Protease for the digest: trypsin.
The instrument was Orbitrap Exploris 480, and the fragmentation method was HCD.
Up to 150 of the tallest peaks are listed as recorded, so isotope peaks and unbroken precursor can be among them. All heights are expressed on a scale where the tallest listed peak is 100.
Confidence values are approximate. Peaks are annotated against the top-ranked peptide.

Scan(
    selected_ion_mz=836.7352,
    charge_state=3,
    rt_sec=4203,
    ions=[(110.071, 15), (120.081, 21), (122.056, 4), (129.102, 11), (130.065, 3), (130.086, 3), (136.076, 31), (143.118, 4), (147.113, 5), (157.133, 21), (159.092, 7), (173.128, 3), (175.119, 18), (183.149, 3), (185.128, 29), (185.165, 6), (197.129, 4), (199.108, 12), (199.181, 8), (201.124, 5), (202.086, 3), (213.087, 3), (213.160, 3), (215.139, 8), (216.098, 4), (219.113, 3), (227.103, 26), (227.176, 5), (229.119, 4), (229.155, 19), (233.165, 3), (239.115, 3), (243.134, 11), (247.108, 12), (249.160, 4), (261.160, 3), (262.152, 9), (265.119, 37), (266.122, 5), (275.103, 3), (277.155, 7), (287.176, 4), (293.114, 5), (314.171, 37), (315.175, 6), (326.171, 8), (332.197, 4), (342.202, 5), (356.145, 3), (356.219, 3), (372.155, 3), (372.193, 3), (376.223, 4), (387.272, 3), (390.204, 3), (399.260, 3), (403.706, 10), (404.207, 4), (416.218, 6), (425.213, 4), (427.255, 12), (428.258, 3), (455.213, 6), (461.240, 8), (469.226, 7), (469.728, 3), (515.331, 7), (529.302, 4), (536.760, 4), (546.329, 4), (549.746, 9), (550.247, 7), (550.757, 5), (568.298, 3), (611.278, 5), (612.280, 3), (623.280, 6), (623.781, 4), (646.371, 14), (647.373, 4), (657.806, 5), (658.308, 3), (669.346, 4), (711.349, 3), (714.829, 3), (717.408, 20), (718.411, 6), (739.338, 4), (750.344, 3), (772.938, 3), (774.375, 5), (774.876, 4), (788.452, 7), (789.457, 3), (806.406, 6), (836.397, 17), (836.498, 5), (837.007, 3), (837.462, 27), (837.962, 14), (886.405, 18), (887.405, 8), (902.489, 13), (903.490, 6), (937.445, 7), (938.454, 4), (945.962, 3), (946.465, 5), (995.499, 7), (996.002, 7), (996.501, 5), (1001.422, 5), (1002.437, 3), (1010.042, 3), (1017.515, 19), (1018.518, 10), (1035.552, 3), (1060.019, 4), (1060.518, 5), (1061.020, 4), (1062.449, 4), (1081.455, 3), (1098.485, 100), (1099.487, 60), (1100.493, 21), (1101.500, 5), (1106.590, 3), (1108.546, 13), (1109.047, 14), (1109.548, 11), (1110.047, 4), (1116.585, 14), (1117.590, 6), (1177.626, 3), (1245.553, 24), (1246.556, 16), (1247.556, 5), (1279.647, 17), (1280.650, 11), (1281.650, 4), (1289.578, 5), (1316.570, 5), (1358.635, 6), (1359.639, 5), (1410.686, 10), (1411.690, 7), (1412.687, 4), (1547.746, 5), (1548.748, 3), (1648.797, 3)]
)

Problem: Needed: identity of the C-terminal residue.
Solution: Arginine (R).

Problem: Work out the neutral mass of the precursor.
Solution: With 1.00728 as the proton mass, (m/z − 1.00728) × 3 = 2507.184 Da.

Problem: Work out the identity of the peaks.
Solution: y1 (175.119), y3 (387.272), y4 (515.331), y5 (646.371), y6 (717.408), y7 (788.452), y8 (902.489), y9 (1017.515), y10 (1116.585), y11 (1279.647), y12 (1410.686), y13 (1547.746), y13++ (774.375), y14 (1648.797), y16++ (945.962), y17++ (995.499), y18++ (1060.019), y19++ (1108.546), b2 (293.114), y16-NH3++ (937.445), b2-H2O (275.103), b3-H2O (372.155), a2 (265.119), internal-PEV (326.171), internal-VEL (342.202), internal-PEVE (455.213), internal-PEVEL (568.298), internal-PEVELT (669.346), Imm-H (110.071), Imm-Y (136.076), a2 isotope (266.122), y5 isotope (647.373), y6 isotope (718.411), y13++ isotope (774.876), y7 isotope (789.457), y8 isotope (903.490), y16++ isotope (946.465), y17++ isotope (996.002), y17++ 2nd isotope (996.501), y9 isotope (1018.518), y18++ isotope (1060.518), y18++ 2nd isotope (1061.020), y19++ isotope (1109.047), y19++ 2nd isotope (1109.548), y19++ 3rd isotope (1110.047), y10 isotope (1117.590), y11 isotope (1280.650), y11 2nd isotope (1281.650), y12 isotope (1411.690), y12 2nd isotope (1412.687), y13 isotope (1548.748)

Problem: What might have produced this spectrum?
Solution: EYPEVELTHMYVDNAAMQLVR (0.99)
Probable co-eluting peptide: ALELFPDFQGESYR (2+), giving b2 (185.128), b3 (314.171), y3 (425.213), b4 (427.255), y5 (611.278), y6 (739.338), y7 (886.405), y9 (1098.485), y10 (1245.553), y11 (1358.635)